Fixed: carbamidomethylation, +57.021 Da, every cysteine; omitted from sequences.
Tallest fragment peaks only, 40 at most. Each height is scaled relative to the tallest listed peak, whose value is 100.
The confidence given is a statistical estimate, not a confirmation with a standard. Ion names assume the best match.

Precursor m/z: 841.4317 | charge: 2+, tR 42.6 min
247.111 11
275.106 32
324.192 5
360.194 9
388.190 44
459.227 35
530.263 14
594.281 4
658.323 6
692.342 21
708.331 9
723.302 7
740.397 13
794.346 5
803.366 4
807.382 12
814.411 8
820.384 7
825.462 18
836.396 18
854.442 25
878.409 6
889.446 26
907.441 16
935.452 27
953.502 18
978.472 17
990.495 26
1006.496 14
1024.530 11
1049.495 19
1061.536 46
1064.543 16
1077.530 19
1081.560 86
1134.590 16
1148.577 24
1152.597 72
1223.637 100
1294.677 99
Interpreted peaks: {"y6": 740.40, "y7 +N": 854.44, "y8 +V": 953.50, "y9 +A": 1024.53, "y10 +G": 1081.56, "y11 +A": 1152.60, "y12 +A": 1223.64, "y13 +A": 1294.68, "b2 +[Formyl]-M[Oxidation]V": 275.11, "b3 +L": 388.19, "b4 +A": 459.23, "b5 +A": 530.26, "b7 +AG": 658.32, "y10-NH3": 1064.54, "y11-H2O": 1134.59, "b3-CH4SO": 324.19, "a2": 247.11, "a3": 360.19}
Ranked matches:
#1 [Formyl]-M[Oxidation]VLAAAGAVNHDELVK (strong)
Modified residues: formylation on the N-terminus and oxidation on M1 | Molecular formula: C72H120N20O24S | Monoisotopic mass: 1680.8505 Da | Mass error: -1.0 ppm | Explained intensity: 63% | Bond coverage: 9 of 15 | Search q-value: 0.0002 | Protein match: mitochondrial processing peptidase (CHLRE_12g523850v5, A8J5P7) | Protein positions: 241-256 | Species: Chlamydomonas reinhardtii | Order not fixed by the main ion series: M1-V2, H11-K16

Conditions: Species of origin: Chlamydomonas reinhardtii. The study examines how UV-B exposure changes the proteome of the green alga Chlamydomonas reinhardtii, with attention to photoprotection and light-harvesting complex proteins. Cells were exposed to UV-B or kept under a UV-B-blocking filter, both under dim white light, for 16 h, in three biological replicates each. Experimental condition: material: cells, membrane-enriched pellet; treatment: control (UV-B blocked); time: 16 h; medium: High Salt Medium. The enzyme used for digestion was trypsin. Analysis was carried out on Q Exactive HF.